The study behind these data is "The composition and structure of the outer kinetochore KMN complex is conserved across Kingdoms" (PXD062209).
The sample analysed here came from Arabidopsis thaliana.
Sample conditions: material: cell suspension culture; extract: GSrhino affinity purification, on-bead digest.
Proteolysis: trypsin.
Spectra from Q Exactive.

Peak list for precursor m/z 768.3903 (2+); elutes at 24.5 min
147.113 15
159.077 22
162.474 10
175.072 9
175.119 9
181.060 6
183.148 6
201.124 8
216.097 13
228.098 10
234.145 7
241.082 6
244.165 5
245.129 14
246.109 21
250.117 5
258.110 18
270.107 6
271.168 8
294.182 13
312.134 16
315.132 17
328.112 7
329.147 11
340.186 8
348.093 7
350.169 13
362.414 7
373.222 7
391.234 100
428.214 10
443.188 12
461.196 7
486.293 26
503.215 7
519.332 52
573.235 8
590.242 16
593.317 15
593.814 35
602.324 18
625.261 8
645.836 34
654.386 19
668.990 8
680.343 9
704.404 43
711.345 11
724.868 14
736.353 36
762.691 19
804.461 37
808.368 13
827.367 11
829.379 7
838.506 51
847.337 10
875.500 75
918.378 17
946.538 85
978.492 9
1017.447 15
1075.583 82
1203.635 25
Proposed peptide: SASSQEAADAVKPFK - almost certain, 99%
Modified residues: none; Formula: C66H106N18O24; Calculated monoisotopic mass: 1534.7627 Da; Precursor error: +2.2 ppm; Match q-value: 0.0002; Observed mass: 1534.766 Da; Residues the ladder does not order: none
Identified fragments:
- y1, 147.113
- b2, 159.077
- internal SS, 175.072
- internal SQ, 216.097
- b3-18, 228.098
- internal PF, 245.129
- b3, 246.109
- internal QE, 258.110
- y2, 294.182
- b4-18, 315.132
- internal QEA, 329.147
- y3-18, 373.222
- y3, 391.234
- b5-18, 443.188
- b5, 461.196
- y4, 519.332
- b6, 590.242
- y11-18^2, 593.317
- y11-17^2, 593.814
- y11^2, 602.324
- y12^2, 645.836
- y13-18^2, 680.343
- y14^2, 724.868
- y7, 804.461
- b9, 847.337
- y8, 875.500
- b10, 918.378
- y9, 946.538
- b11, 1017.447
- y10, 1075.583
- y11, 1203.635